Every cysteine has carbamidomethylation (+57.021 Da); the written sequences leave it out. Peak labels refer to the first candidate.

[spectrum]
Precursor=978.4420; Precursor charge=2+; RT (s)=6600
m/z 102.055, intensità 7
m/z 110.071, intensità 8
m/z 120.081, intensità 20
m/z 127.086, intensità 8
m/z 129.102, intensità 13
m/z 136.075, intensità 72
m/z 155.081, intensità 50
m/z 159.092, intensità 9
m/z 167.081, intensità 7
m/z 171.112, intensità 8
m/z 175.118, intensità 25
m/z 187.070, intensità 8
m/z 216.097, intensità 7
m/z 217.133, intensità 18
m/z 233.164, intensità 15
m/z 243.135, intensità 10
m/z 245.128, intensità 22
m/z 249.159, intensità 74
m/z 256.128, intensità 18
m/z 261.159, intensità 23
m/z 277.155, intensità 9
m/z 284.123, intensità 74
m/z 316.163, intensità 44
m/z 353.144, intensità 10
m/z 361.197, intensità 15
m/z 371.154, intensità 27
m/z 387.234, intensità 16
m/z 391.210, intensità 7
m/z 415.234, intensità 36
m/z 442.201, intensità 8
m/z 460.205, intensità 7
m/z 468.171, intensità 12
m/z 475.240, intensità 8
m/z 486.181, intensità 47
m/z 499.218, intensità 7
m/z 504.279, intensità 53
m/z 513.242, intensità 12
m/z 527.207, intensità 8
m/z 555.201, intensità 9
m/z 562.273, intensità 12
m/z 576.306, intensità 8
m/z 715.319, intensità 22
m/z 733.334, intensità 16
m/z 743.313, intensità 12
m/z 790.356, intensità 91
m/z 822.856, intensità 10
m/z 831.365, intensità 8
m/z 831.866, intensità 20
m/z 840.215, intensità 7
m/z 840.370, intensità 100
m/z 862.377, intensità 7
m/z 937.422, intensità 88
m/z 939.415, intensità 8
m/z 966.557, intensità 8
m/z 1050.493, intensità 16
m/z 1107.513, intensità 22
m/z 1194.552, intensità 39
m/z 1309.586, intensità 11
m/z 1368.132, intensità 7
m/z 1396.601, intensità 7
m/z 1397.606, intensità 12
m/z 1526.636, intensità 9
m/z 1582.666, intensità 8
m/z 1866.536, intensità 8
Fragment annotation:
  175.12 y1 +R
  361.20 y2 +W
  475.24 y3 +N
  562.27 y4 +S
  733.33 y6 +GN
  790.36 y7 +G
  937.42 y8 +F
  1050.49 y9 +L
  1107.51 y10 +G
  1194.55 y11 +S
  1309.59 y12 +D
  1396.60 y13 +S
  1582.67 y15 +GE
  840.37 y16^2 +P
  277.16 b2 +YL
  715.32 y6-18
  831.37 y16-18^2
  831.87 y16-17^2
  249.16 a2
  127.09 int. PG-28
  155.08 int. PG
  171.11 int. GL
  187.07 int. GE
  233.16 int. LF-28
  261.16 int. LF
  284.12 int. PGE
  371.15 int. PGES
  486.18 int. PGESD
  102.06 imm(E)
  120.08 imm(F)
  136.08 imm(Y)
  159.09 imm(W)
  1397.61 y13+i
Peptide candidates:
* YLPGESDSGLFGGNSNWR, probability 0.99
Source protein: Mannosyl-oligosaccharide glucosidase (DASC09_063490, A0AAV5QVM8); Position in protein: 774-791; Precursor neutral mass: 1954.869 Da

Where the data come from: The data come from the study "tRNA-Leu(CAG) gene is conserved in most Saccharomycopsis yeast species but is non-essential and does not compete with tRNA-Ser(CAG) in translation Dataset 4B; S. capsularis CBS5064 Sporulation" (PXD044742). Sample source (organism): Saccharomycopsis capsularis. Experimental condition: strain: CBS 5064; material: cells; treatment: sporulation conditions; medium: YM agar; time: 24 days at 25 °C. Protease used: trypsin. Measured on Q Exactive (HCD).